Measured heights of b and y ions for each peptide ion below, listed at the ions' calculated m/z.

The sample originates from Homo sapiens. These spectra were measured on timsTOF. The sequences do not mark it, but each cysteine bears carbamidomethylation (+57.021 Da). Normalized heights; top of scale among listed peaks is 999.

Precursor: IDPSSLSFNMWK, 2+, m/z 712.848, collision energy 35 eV
	333.1921: 484 [y2]
	464.2326: 236 [y3]
	500.2351: 200 [b5]
	578.2755: 442 [y4]
	613.3192: 436 [b6]
	700.3512: 285 [b7]
	725.3439: 684 [y5]
	812.3760: 999 [y6]
	847.4196: 363 [b8]
	925.4600: 418 [y7]
	961.4625: 145 [b9]
	1012.4921: 509 [y8]
	1092.5031: 188 [b10]
	1099.5240: 660 [y9]
	1196.5769: 363 [y10]
	1311.6038: 188 [y11]

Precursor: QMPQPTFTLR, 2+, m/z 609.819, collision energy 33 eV
	357.1591: 458 [b3]
	389.2507: 154 [y3]
	536.3191: 222 [y4]
	637.3668: 173 [y5]
	734.4196: 999 [y6]
	830.3865: 116 [b7]
	862.4781: 383 [y7]
	959.5309: 470 [y8]
	1044.5183: 263 [b9]
	1090.5714: 188 [y9]

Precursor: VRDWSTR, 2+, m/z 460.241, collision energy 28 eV
	363.1987: 825 [y3]
	371.2037: 400 [b3]
	549.2780: 316 [y4]
	644.3151: 470 [b5]
	664.3049: 999 [y5]
	745.3628: 567 [b6]

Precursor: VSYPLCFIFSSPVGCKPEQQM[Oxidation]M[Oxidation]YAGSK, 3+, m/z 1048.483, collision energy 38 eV
	291.1663: 512 [y3]
	447.2238: 596 [b4]
	560.3079: 663 [b5]
	651.2787: 999 [y11^2]
	720.3385: 353 [b6]
	795.3415: 445 [y13^2]
	823.8522: 579 [y14^2]
	867.4069: 252 [b7]
	921.9128: 739 [y16^2]
	965.4288: 562 [y17^2]
	980.4910: 949 [b8]
	1008.9448: 739 [y18^2]
	1082.4790: 369 [y19^2]
	1139.0211: 537 [y20^2]
	1212.5553: 327 [y21^2]
	1292.5706: 285 [y22^2]
	1301.6234: 537 [b11]
	1397.6390: 327 [y24^2]
	1398.6763: 680 [b12]
	1497.7446: 302 [b13]